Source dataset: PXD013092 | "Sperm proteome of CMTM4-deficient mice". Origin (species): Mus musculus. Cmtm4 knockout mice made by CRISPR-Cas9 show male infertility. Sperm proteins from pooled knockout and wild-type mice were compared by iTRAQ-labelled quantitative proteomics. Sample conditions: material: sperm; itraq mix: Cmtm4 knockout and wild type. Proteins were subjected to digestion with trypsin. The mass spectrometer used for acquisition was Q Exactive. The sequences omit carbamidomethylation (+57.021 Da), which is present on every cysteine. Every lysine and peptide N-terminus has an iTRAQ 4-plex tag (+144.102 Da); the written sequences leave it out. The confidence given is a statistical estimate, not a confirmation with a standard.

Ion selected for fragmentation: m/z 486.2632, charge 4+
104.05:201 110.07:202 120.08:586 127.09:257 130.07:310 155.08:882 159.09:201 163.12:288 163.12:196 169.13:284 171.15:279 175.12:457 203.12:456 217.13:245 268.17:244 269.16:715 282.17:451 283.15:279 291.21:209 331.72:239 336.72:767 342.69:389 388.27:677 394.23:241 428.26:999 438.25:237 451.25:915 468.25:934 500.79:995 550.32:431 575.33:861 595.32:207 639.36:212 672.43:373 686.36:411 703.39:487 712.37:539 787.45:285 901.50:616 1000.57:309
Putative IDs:
* HWPFMVVNDAGRPK [99%]
Modifications: only the fixed ones
Calculated mass: 1941.0287 Da
Cleavages seen: 11 of 13
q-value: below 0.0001
Protein: Heat shock cognate 71 kDa protein (Hspa8, P63017)
Protein positions: 89-102
Taxon: Mus musculus
Precursor neutral mass: 1941.024 Da
Order not fixed by the main ion series: A10-R12
Matched peaks: 104.05: Imm-M, 110.07: Imm-H, 120.08: Imm-F, 159.09: Imm-W, 282.17: b1+, 283.15: b3++, 291.21: y1+, 336.72: y5++, 388.27: y2+, 394.23: y6++, 451.25: y7++, 468.25: b2+, 500.79: y8++, 550.32: y9++, 672.43: y5+, 712.37: b4+, 787.45: y6+, 901.50: y7+, 1000.57: y8+